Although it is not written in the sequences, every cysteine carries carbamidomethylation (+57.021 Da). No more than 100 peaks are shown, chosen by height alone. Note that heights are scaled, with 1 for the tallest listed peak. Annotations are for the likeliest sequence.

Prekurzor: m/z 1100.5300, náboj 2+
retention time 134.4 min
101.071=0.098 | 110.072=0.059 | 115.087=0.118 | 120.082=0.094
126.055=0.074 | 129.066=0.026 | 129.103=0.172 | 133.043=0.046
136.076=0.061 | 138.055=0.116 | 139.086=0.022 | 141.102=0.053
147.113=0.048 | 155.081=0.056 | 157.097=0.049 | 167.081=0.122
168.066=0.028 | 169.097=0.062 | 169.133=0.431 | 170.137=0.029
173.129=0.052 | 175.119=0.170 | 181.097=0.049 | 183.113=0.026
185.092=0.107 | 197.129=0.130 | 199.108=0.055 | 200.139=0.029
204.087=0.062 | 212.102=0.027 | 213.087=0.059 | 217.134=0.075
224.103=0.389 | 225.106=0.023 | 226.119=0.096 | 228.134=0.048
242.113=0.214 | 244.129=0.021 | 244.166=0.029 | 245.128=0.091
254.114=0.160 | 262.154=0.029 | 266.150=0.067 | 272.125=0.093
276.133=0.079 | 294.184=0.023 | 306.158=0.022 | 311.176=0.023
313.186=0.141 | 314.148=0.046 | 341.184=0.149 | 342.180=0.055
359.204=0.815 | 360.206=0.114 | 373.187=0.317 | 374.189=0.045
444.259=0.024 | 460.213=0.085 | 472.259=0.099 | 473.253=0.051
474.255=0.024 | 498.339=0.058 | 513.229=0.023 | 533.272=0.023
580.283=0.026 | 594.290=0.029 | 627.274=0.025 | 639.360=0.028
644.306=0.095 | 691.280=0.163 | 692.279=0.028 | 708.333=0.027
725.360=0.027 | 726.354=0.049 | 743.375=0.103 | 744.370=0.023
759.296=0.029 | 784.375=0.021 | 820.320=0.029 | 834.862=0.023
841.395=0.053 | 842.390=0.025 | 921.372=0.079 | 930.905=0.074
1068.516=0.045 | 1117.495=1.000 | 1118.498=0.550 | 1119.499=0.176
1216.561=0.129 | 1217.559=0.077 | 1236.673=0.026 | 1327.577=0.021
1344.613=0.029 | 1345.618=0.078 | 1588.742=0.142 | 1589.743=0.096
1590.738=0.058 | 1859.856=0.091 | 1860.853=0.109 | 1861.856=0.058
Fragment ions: y10 at 1117.495, y3 at 359.204, y10+i at 1118.498, internal-PV-28 at 169.133, b3-18 at 224.103, internal-PFQ at 373.187, b3 at 242.113, y10+2i at 1119.499, y1 at 175.119, y6 at 691.280, internal-PSS-18 at 254.114, b4 at 341.184, y14 at 1588.742, a4 at 313.186, internal-PV at 197.129, y11 at 1216.561, internal-SP-18 at 167.081, y3+i at 360.206, y17+i at 1860.853, internal-SP at 185.092, imm. Q at 101.071, y14+i at 1589.743, internal-PSSPFQ at 644.306, imm. F at 120.082, internal-PSS at 272.125, internal-PF at 245.128, y17 at 1859.856, internal-FQ at 276.133, y8 at 921.372, y11+i at 1217.559, internal-PF-28 at 217.134, internal-DP at 213.087, y14+2i at 1590.738, y17+2i at 1861.856, y3-17 at 342.180, internal-SP-28 at 157.097, internal-QV at 228.134, imm. C(cam) at 133.043, internal-PFQ+i at 374.189, internal-PV-28+i at 170.137, y12 at 1344.613, internal-QV-28 at 200.139, b7-18 at 594.290, y7 at 820.320, y6+i at 692.279, b3-18+i at 225.106, internal-PVP at 294.184
Likeliest peptide: GSPVPSSPFQVPVTEGCDPSR, 0.90
Modified residues: only the fixed ones
Elemental formula: C94H146N26O33S
Precursor error: +8.5 ppm
Source protein: Filamin-A (FLNA, P21333)
Species: Homo sapiens

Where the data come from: The material is from Homo sapiens. Sample conditions: material: peripheral blood mononuclear cells; treatment: inflammatory stimulation plus dexamethasone; extract: nuclear proteins; method: Q Exactive LC-MS/MS. Fragmentation type: HCD.